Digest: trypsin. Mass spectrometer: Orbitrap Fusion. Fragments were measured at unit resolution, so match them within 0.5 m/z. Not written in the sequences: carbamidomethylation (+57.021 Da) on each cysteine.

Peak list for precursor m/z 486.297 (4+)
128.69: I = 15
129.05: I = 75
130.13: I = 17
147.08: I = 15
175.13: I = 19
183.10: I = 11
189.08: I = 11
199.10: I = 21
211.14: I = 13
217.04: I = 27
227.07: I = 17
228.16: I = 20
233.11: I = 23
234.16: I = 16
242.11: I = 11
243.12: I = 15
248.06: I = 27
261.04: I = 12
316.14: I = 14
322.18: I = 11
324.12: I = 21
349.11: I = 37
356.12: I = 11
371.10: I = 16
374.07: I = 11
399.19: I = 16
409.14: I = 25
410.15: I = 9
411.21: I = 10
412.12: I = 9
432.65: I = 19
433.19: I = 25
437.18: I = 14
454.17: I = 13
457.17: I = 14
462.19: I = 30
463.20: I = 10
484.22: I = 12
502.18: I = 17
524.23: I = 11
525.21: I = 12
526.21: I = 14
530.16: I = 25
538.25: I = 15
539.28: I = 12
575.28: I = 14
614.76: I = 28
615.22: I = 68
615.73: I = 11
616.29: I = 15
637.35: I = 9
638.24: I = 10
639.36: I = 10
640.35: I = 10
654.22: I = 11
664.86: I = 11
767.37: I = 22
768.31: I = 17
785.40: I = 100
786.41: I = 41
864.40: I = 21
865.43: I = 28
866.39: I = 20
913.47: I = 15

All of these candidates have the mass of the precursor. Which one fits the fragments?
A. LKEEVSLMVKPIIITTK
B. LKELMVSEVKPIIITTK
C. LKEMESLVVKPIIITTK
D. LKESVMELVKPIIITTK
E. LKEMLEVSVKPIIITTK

LKELMVSEVKPIIITTK, choice B.

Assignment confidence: very high, 99%
Labelled peaks:
- 147.08: y1
- 248.06: y2
- 349.11: y3
- 175.13: y3^2
- 462.19: y4
- 575.28: y5
- 785.40: y7
- 913.47: y8
- 614.76: y11^2
- 664.86: y12^2
- 242.11: b2
- 371.10: b3
- 484.22: b4
- 129.05: y1-H2O
- 767.37: y7-H2O
- 463.20: y4 M+1